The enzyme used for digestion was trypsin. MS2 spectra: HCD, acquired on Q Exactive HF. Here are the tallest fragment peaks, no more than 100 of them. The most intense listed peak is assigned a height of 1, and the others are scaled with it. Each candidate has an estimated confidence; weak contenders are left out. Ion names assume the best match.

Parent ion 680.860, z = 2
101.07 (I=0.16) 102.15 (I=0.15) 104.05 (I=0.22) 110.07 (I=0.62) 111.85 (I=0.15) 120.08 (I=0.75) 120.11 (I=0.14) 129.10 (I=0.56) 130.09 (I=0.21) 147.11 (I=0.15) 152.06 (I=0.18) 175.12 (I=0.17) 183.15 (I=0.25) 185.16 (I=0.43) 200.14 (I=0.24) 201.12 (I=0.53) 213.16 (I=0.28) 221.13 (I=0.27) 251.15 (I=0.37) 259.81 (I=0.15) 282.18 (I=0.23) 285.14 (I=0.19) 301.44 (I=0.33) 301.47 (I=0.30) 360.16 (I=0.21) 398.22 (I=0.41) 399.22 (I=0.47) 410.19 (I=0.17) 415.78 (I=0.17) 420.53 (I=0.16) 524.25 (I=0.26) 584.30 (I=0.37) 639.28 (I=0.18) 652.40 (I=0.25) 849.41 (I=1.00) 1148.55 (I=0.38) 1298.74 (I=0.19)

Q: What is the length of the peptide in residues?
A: Residues: 12.

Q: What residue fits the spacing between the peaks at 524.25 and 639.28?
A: The gap equals 115.03 and corresponds to asparagine (N) with deamidation, which has a residue mass of 115.03.

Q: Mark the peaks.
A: y1 (175.12); y4 (524.25); y5 (639.28); y7 (849.41); y10 (1148.55); b2 (213.16); b4 (399.22); a2 (185.16); F immonium (120.08)

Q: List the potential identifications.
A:
- IVEGLPIN[Deamidated]DFSR - very strong, 98%

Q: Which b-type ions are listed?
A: b2 and b4.